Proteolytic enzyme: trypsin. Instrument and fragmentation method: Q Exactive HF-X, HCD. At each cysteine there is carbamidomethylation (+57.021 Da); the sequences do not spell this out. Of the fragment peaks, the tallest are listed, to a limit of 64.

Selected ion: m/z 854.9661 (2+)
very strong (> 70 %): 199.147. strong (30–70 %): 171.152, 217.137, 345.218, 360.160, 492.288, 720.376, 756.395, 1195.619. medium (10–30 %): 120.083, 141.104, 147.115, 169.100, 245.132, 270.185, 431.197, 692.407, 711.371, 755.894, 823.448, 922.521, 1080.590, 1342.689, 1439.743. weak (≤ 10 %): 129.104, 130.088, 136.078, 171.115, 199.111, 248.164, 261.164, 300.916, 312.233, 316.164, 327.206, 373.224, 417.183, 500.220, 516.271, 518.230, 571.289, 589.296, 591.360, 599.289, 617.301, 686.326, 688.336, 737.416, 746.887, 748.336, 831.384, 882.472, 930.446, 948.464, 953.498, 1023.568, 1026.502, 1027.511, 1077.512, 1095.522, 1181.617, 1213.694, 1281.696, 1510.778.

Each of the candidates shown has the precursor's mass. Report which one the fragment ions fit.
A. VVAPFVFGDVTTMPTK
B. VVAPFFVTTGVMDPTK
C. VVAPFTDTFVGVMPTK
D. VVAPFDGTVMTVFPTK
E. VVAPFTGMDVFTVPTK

The answer is D, VVAPFDGTVMTVFPTK. In terms of matched b and y ions, the counts are 11 for A, 11 for B, 11 for C, 18 for D and 12 for E.

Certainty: very strong, 99%
Fragment annotation: {"147.115": "y1", "248.164": "y2", "345.218": "y3", "492.288": "y4", "591.360": "y5", "692.407": "y6", "823.448": "y7", "922.521": "y8", "1023.568": "y9", "1080.590": "y10", "1195.619": "y11", "1342.689": "y12", "1439.743": "y13", "720.376": "y13++", "1510.778": "y14", "755.894": "y14++", "199.147": "b2", "270.185": "b3", "129.104": "y1-H2O", "130.088": "y1-NH3", "327.206": "y3-H2O", "711.371": "y13-H2O++", "746.887": "y14-H2O++", "171.152": "a2", "141.104": "int AP-CO", "169.100": "int AP", "171.115": "int VA", "199.111": "int PT", "217.137": "int PF-CO", "245.132": "int PF", "360.160": "int PFD", "417.183": "int PFDG", "431.197": "int APFD", "518.230": "int PFDGT", "617.301": "int PFDGTV", "120.083": "Imm-F", "756.395": "y14++ isotope"}